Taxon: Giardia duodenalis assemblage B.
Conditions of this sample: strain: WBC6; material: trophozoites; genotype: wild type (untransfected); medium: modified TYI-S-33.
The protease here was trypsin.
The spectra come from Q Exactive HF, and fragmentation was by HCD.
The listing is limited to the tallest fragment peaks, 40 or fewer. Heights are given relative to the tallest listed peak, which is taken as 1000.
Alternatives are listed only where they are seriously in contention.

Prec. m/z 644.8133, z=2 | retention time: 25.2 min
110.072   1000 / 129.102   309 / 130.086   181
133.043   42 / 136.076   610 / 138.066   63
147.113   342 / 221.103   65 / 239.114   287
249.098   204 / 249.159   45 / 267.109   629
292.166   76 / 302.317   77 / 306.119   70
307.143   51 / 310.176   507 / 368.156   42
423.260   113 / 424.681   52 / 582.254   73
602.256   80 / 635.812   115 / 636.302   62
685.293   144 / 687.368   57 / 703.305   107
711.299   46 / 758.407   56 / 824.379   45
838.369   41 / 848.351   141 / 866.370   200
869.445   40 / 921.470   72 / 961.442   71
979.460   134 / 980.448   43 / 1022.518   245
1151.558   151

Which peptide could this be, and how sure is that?
HETYATYIYK
ID confidence: 99%

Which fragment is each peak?
110.072 -> imm. H; 129.102 -> y1-H2O; 130.086 -> y1-NH3; 136.076 -> imm. Y; 147.113 -> y1; 239.114 -> a2; 249.098 -> b2-H2O; 267.109 -> b2; 292.166 -> y2-H2O; 310.176 -> y2; 368.156 -> b3; 423.260 -> y3; 424.681 -> b7-H2O++; 602.256 -> b5; 635.812 -> parent-H2O++; 636.302 -> parent-NH3++; 685.293 -> b6-H2O; 687.368 -> y5; 703.305 -> b6; 758.407 -> y6; 838.369 -> a7; 848.351 -> b7-H2O; 866.370 -> b7; 921.470 -> y7; 961.442 -> b8-H2O; 979.460 -> b8; 1022.518 -> y8; 1151.558 -> y9

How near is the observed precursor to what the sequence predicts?
We calculate m/z 644.8141, so the error is -1.2 ppm.